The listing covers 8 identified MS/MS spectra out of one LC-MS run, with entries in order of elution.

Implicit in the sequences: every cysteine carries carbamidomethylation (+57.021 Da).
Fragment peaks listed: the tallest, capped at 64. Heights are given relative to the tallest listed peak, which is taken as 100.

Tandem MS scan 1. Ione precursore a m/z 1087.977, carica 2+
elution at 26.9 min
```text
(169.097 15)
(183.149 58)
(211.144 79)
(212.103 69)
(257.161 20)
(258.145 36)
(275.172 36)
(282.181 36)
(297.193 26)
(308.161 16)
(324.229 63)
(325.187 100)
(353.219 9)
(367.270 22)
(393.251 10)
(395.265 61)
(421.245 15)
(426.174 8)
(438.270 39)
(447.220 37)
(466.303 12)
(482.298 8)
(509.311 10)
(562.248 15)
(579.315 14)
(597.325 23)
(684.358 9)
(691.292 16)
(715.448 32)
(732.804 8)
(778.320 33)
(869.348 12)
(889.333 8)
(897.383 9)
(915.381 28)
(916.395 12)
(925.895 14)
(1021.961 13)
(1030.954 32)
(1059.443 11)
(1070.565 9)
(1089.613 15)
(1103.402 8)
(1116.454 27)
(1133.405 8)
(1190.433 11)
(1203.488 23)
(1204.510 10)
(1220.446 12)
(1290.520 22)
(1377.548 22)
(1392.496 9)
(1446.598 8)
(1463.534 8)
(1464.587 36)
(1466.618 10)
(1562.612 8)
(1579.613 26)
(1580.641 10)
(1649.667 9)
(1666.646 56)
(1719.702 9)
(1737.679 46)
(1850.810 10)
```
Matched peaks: [(275.172, "y2+ +QK"), (447.220, "y4+ +GD"), (562.248, "y5+ +D"), (691.292, "y6+ +E"), (778.320, "y7+ +S"), (915.381, "y8+ +H"), (1059.443, "y10+ +GS"), (1116.454, "y11+ +G"), (1203.488, "y12+ +S"), (1290.520, "y13+ +S"), (1377.548, "y14+ +S"), (1464.587, "y15+ +S"), (1579.613, "y16+ +D"), (1666.646, "y17+ +S"), (1737.679, "y18+ +A"), (869.348, "y18++"), (925.895, "y19++ +L"), (1030.954, "y21++ +PL"), (212.103, "b2+ +[+43.0058]-AP"), (325.187, "b3+ +L"), (438.270, "b4+ +L"), (509.311, "b5+ +A"), (257.161, "y2-H2O+"), (258.145, "y2-NH3+"), (297.193, "a3+"), (183.149, "internal PL-CO"), (211.144, "internal PL"), (324.229, "internal PLL"), (395.265, "internal PLLA"), (482.298, "internal PLLAS"), (597.325, "internal PLLASD")]
Putative peptide: [+43.0058]-APLLASDSSSSGGSHSEDGDQK
Reliability: very high

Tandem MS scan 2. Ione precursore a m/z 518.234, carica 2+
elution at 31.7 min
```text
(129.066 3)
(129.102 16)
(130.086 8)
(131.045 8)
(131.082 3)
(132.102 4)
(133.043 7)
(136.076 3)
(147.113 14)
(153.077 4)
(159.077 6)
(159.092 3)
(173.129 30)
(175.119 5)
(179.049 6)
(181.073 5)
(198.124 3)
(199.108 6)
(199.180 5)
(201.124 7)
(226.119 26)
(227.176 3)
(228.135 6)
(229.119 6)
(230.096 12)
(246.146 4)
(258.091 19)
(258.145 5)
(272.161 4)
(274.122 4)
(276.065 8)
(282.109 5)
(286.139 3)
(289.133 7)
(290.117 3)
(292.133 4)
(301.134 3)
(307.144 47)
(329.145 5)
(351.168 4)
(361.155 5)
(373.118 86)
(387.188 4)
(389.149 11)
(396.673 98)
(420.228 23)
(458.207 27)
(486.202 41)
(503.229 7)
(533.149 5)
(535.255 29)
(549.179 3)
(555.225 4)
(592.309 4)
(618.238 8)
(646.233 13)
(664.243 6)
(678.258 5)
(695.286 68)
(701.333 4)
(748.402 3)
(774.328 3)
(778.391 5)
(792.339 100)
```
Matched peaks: [(147.113, "y1+ +K"), (307.144, "y2+ +C"), (420.228, "y3+ +I"), (535.255, "y4+ +D"), (695.286, "y5+ +C"), (792.339, "y6+ +P"), (396.673, "y6++"), (131.045, "b1+ +[+43.0058]-S"), (129.102, "y1-H2O+"), (130.086, "y1-NH3+"), (289.133, "y2-H2O+"), (290.117, "y2-NH3+"), (678.258, "y5-NH3+"), (774.328, "y6-H2O+"), (226.119, "b2-H2O+"), (201.124, "internal DI-CO"), (229.119, "internal DI"), (230.096, "internal PC-CO"), (258.091, "internal PC"), (274.122, "internal IC"), (276.065, "internal CD"), (373.118, "internal PCD"), (389.149, "internal CDI"), (486.202, "internal LPCD"), (549.179, "internal CDIC"), (646.233, "internal PCDIC"), (133.043, "C(cam) immonium")]
Putative peptide: [+43.0058]-SLPCDICK
Reliability: very high

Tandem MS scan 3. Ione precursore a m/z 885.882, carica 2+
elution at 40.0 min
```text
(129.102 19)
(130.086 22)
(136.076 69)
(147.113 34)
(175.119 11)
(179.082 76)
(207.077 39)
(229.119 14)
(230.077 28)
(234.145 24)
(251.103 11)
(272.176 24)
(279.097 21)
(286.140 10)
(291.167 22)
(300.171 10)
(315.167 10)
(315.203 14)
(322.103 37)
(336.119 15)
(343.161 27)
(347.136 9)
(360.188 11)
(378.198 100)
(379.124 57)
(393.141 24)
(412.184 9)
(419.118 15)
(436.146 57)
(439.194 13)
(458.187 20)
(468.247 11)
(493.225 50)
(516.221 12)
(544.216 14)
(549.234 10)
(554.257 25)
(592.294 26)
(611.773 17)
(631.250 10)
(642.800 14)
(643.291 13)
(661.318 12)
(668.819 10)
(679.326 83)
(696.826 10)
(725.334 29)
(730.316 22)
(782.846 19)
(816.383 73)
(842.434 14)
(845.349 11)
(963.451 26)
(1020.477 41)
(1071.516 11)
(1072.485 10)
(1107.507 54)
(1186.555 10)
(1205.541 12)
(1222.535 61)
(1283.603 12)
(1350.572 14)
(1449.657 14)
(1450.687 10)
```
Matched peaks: [(147.113, "y1+ +K"), (234.145, "y2+ +S"), (291.167, "y3+ +G"), (378.198, "y4+ +S"), (493.225, "y5+ +D"), (592.294, "y6+ +V"), (679.326, "y7+ +S"), (816.383, "y8+ +H"), (963.451, "y9+ +F"), (1020.477, "y10+ +G"), (1107.507, "y11+ +S"), (554.257, "y11++"), (1222.535, "y12+ +D"), (611.773, "y12++"), (696.826, "y14++ +GL"), (1449.657, "y15+ +G"), (725.334, "y15++"), (782.846, "y16++ +D"), (207.077, "b1+ +[+43.0058]-Y"), (322.103, "b2+ +D"), (379.124, "b3+ +G"), (436.146, "b4+ +G"), (549.234, "b5+ +L"), (129.102, "y1-H2O+"), (130.086, "y1-NH3+"), (360.188, "y4-H2O+"), (661.318, "y7-H2O+"), (179.082, "a1+"), (229.119, "internal LD"), (230.077, "internal DGG"), (286.140, "internal GLD"), (343.161, "internal DGGL"), (439.194, "internal HSVD"), (136.076, "Y immonium")]
Putative peptide: [+43.0058]-YDGGLDSGFHSVDSGSK
Reliability: very high

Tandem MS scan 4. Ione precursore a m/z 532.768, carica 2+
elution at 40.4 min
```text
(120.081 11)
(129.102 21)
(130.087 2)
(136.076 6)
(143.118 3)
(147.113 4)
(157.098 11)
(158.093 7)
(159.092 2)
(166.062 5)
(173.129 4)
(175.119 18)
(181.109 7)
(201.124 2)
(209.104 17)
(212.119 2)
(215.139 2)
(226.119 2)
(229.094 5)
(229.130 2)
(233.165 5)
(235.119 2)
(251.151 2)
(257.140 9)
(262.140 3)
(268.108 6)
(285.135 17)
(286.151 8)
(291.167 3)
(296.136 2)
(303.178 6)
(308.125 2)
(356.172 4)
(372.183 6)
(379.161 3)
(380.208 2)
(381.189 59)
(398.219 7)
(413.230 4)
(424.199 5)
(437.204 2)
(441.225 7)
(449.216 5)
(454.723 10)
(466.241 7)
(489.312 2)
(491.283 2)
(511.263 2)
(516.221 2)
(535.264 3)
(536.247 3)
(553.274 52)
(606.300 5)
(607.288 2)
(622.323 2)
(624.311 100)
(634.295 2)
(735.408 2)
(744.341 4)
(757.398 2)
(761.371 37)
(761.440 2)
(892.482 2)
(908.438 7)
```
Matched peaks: [(175.119, "y1+ +R"), (303.178, "y3+ +GA"), (466.241, "y4+ +Y"), (553.274, "y5+ +S"), (624.311, "y6+ +A"), (761.371, "y7+ +H"), (381.189, "y7++"), (908.438, "y8+ +F"), (454.723, "y8++"), (157.098, "b1+ +[+43.0058]-L"), (441.225, "b3+ +FH"), (158.093, "y1-NH3+"), (229.130, "y2-NH3+"), (449.216, "y4-NH3+"), (535.264, "y5-H2O+"), (536.247, "y5-NH3+"), (606.300, "y6-H2O+"), (607.288, "y6-NH3+"), (372.183, "y7-H2O++"), (744.341, "b6-H2O+"), (129.102, "a1+"), (413.230, "a3+"), (181.109, "internal HA-CO"), (209.104, "internal HA"), (257.140, "internal FH-CO"), (285.135, "internal FH"), (296.136, "internal HAS"), (308.125, "internal SYG"), (356.172, "internal FHA"), (379.161, "internal ASYG"), (120.081, "F immonium"), (136.076, "Y immonium")]
Putative peptide: [+43.0058]-LFHASYGAR
Reliability: very high

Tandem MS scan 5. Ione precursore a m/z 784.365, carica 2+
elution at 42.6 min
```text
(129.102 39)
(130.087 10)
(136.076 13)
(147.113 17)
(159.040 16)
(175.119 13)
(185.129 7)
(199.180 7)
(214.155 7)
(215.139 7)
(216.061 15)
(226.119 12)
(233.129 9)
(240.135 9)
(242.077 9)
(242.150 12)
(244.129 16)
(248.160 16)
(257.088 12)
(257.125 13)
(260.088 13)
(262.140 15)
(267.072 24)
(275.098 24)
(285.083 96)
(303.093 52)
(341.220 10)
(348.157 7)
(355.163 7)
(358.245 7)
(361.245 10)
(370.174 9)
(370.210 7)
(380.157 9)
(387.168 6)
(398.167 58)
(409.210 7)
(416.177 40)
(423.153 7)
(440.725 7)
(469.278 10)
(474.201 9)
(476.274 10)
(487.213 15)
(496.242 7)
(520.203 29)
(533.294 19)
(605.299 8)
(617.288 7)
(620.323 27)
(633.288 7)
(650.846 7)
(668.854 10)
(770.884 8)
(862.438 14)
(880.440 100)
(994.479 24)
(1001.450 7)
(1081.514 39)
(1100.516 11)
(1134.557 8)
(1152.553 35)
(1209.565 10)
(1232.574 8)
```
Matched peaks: [(147.113, "y1+ +K"), (248.160, "y2+ +T"), (361.245, "y3+ +L"), (476.274, "y4+ +D"), (533.294, "y5+ +G"), (620.323, "y6+ +S"), (880.440, "y8+ +PY"), (440.725, "y8++"), (994.479, "y9+ +N"), (1081.514, "y10+ +S"), (1152.553, "y11+ +A"), (159.040, "b1+ +[+43.0058]-D"), (216.061, "b2+ +G"), (303.093, "b3+ +S"), (416.177, "b4+ +L"), (487.213, "b5+ +A"), (129.102, "y1-H2O+"), (130.087, "y1-NH3+"), (285.083, "b3-H2O+"), (398.167, "b4-H2O+"), (275.098, "a3+"), (185.129, "internal LA"), (215.139, "internal LT"), (242.077, "internal SGD-H2O"), (260.088, "internal SGD"), (348.157, "internal PYS"), (370.174, "internal ASNP"), (423.153, "internal YSGD"), (520.203, "internal PYSGD"), (633.288, "internal PYSGDL"), (136.076, "Y immonium")]
Putative peptide: [+43.0058]-DGSLASNPYSGDLTK
Reliability: very high

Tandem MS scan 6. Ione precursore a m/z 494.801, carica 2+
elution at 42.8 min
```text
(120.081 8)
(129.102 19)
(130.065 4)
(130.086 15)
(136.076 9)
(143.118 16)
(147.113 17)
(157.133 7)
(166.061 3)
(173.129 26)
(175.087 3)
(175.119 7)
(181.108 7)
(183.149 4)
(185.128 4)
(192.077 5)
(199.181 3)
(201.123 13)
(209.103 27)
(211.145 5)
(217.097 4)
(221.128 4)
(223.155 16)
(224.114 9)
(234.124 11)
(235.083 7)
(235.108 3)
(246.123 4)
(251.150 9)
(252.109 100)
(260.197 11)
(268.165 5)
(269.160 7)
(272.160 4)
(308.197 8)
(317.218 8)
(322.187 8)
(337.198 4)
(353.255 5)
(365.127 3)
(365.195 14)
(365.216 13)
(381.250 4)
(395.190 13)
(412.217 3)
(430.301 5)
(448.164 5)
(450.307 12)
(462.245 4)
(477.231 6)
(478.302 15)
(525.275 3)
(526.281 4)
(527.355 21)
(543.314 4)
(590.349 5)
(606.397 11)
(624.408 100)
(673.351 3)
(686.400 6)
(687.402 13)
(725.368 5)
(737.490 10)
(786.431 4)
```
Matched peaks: [(147.113, "y1+ +K"), (260.197, "y2+ +L"), (317.218, "y3+ +G"), (430.301, "y4+ +L"), (527.355, "y5+ +P"), (624.408, "y6+ +P"), (737.490, "y7+ +I"), (252.109, "b2+ +[+43.0058]-AH"), (365.195, "b3+ +I"), (462.245, "b4+ +P"), (129.102, "y1-H2O+"), (130.086, "y1-NH3+"), (224.114, "a2+"), (337.198, "a3+"), (183.149, "internal IP-CO"), (211.145, "internal IP"), (223.155, "internal HI-CO"), (251.150, "internal HI"), (268.165, "internal PLG"), (308.197, "internal IPP"), (365.216, "internal PPLG"), (381.250, "internal PLGL"), (478.302, "internal PPLGL")]
Putative peptide: [+43.0058]-AHIPPLGLK
Reliability: very high

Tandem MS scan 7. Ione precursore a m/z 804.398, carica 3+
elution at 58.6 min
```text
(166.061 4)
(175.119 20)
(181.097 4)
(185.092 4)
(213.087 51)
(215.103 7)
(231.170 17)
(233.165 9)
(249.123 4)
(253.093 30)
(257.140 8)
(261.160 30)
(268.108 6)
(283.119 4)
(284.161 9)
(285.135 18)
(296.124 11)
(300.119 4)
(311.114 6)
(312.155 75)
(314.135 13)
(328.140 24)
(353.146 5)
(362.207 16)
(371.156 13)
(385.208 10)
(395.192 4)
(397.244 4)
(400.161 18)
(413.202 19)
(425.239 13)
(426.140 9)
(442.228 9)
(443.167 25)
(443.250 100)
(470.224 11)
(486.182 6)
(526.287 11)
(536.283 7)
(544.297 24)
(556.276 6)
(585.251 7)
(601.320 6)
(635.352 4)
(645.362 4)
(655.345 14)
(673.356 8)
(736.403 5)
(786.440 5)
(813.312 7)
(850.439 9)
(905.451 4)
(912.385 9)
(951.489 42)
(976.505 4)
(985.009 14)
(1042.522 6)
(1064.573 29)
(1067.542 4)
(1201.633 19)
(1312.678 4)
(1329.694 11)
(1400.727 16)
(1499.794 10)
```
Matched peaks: [(175.119, "y1+ +R"), (536.283, "y4+ +FVD"), (635.352, "y5+ +V"), (736.403, "y6+ +T"), (850.439, "y7+ +N"), (951.489, "y8+ +T"), (1064.573, "y9+ +L"), (1201.633, "y10+ +H"), (601.320, "y10++"), (1329.694, "y11+ +Q"), (1400.727, "y12+ +A"), (1499.794, "y13+ +V"), (985.009, "y18++"), (1042.522, "y19++ +D"), (328.140, "b2+ +[+43.0058]-FH"), (443.167, "b3+ +D"), (813.312, "b7+"), (912.385, "b8+ +V"), (976.505, "y18-NH3++"), (300.119, "internal PDS"), (371.156, "internal PDSA"), (470.224, "internal PDSAV")]
Putative peptide: [+43.0058]-FHDPDSAVVAQHLTNTVFVDR
Reliability: very high

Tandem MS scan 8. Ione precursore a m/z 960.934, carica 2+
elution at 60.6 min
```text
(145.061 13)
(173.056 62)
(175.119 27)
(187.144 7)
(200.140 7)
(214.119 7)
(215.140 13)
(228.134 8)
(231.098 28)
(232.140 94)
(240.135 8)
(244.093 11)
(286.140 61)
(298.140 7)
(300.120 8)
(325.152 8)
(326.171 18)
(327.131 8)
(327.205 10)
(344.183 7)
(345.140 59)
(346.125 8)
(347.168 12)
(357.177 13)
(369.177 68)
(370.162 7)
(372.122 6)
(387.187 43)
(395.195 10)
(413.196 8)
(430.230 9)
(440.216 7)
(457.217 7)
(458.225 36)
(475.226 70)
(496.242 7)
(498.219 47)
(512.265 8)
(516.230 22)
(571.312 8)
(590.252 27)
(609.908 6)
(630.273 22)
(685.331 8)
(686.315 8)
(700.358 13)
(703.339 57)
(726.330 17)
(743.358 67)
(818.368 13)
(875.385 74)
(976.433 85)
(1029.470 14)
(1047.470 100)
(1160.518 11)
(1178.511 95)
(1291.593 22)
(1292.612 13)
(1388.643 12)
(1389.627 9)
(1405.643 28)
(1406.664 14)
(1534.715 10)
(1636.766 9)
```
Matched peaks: [(175.119, "y1+ +R"), (232.140, "y2+ +G"), (347.168, "y3+ +D"), (475.226, "y4+ +Q"), (590.252, "y5+ +D"), (703.339, "y6+ +L"), (818.368, "y7+ +D"), (875.385, "y8+ +G"), (976.433, "y9+ +T"), (1047.470, "y10+ +A"), (1178.511, "y11+ +M"), (1291.593, "y12+ +L"), (1405.643, "y13+ +N"), (173.056, "b1+ +[+43.0058]-E"), (286.140, "b2+ +I"), (387.187, "b3+ +T"), (516.230, "b4+ +E"), (630.273, "b5+ +N"), (743.358, "b6+ +L"), (457.217, "y4-H2O+"), (685.331, "y6-H2O+"), (686.315, "y6-NH3+"), (369.177, "b3-H2O+"), (498.219, "b4-H2O+"), (726.330, "b6-NH3+"), (145.061, "a1+"), (187.144, "internal IT-CO"), (200.140, "internal NL-CO"), (215.140, "internal IT"), (228.134, "internal NL"), (231.098, "internal TE"), (244.093, "internal EN"), (326.171, "internal ITE-H2O"), (327.131, "internal TEN-H2O"), (344.183, "internal ITE"), (345.140, "internal TEN"), (357.177, "internal ENL"), (458.225, "internal ITEN")]
Putative peptide: [+43.0058]-EITENLMATGDLDQDGR
Reliability: very high

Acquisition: Origin (species): Homo sapiens. The protein sample was treated with trypsin for digestion. Peptides were fragmented with HCD.